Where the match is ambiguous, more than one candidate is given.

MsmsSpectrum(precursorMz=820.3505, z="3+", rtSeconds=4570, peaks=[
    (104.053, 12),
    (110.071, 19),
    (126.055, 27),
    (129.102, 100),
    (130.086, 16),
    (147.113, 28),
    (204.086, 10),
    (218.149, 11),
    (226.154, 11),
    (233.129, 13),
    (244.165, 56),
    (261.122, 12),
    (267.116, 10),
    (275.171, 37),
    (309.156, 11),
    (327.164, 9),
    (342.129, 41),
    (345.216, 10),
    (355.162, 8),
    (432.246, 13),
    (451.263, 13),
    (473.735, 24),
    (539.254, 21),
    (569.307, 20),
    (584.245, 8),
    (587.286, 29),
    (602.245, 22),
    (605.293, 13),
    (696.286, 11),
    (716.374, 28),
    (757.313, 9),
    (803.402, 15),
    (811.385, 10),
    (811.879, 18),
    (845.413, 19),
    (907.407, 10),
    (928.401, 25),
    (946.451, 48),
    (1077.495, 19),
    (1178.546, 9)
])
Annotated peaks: immonium M at 104.053, immonium H at 110.071, y1-H2O at 129.102, y1-NH3 at 130.086, y1 at 147.113, y2-H2O at 226.154, internal PY-CO at 233.129, y2 at 244.165, internal PY at 261.122, b3-H2O at 327.164, internal PED at 342.129, y3 at 345.216, y4 at 432.246, y8++ at 473.735, y9++ at 539.254, y5 at 569.307, b5-H2O at 587.286, internal PYPED at 602.245, b5 at 605.293, y6 at 716.374, y13++ at 757.313, y7 at 845.413, b8-H2O at 928.401, y8 at 946.451, y9 at 1077.495, y10 at 1178.546
Candidates:
- ESKPYPEDPSC(triox)TMTEFHSTPK	85%
Mods: trioxidation on C11; Chemical formula: C104H155N25O40S2; Precursor mass error: -0.3 ppm; Intensity explained: 76%; From protein: Aminopeptidase N (Anpep, P97449); Taxon: Mus musculus

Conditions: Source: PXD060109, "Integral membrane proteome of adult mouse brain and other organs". Sample species: Mus musculus. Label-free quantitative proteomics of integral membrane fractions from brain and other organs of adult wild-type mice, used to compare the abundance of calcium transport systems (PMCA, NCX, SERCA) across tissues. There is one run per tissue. Sample conditions: genotype: wild type; material: kidney; extract: integral membrane fraction (carbonate-extracted); time: adult. Protease used: trypsin.